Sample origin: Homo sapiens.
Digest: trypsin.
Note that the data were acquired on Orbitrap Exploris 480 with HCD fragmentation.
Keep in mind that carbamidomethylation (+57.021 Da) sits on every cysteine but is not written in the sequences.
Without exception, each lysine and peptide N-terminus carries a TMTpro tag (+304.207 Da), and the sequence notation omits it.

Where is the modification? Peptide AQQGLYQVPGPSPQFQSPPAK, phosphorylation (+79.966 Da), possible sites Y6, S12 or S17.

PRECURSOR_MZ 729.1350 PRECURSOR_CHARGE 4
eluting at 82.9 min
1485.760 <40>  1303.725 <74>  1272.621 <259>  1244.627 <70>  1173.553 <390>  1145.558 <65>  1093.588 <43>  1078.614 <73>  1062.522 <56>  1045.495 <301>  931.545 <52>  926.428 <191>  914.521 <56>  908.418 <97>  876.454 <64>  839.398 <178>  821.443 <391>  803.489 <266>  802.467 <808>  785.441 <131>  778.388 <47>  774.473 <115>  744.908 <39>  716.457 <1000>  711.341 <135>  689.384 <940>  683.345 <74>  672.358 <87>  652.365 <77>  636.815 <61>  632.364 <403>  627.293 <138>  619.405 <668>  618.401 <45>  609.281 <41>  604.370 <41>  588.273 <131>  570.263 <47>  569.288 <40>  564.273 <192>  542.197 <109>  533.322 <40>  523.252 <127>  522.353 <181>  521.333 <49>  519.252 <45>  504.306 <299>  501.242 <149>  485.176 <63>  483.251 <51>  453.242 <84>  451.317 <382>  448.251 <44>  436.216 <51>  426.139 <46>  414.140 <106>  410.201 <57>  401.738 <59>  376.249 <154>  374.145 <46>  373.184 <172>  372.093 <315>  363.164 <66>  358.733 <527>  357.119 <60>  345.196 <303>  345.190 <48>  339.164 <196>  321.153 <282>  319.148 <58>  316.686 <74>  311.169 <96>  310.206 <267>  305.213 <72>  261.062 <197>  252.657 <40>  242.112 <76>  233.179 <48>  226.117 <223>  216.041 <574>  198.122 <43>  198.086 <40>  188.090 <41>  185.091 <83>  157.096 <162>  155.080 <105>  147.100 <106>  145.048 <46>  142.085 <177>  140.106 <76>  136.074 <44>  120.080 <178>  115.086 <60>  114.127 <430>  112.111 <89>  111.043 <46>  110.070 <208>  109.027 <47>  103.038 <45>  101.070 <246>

The ion evidence from y13++ at 821.443, b6+ at 1045.495 and b7+ at 1173.553 matches a modified Y6 and not a modification on S12. y13++ at 821.443, b6+ at 1045.495 and b7+ at 1173.553 can be explained by Y6 but not by S17. With the modification at Y6, the peptide reads AQQGLY(+79.97)QVPGPSPQFQSPPAK.

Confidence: 99%
Peak assignments:
451.317	y1+
522.353	y2+
619.405	y3+
310.206	y3++
716.457	y4+
358.733	y4++
803.489	y5+
931.545	y6+
1078.614	y7+
1303.725	y9+
652.365	y9++
821.443	y13++
376.249	b1+
504.306	b2+
632.364	b3+
689.384	b4+
802.467	b5+
1045.495	b6+
1173.553	b7+
1272.621	b8+
914.521	y6-NH3+
672.358	b4-NH3+
785.441	b5-NH3+
604.370	a3+
774.473	a5+
1145.558	a7+
1244.627	a8+
155.080	PG internal
157.096	PS-CO internal
185.091	PS internal
198.122	PQ-CO internal
226.117	PQ internal
242.112	GPS internal
339.164	PGPS internal
357.119	LY(+79.97) internal
363.164	FQS internal
372.093	Y(+79.97)Q internal
373.184	PQF internal
410.201	PSPQ internal
414.140	GLY(+79.97) internal
436.216	PGPSP internal
485.176	LY(+79.97)Q internal
501.242	PQFQ internal
542.197	QGLY(+79.97) internal
564.273	PGPSPQ internal
588.273	PQFQS internal
101.070	Imm-Q
120.080	Imm-F
136.074	Imm-Y
216.041	Imm-Y(ph)
305.213	cleaved tag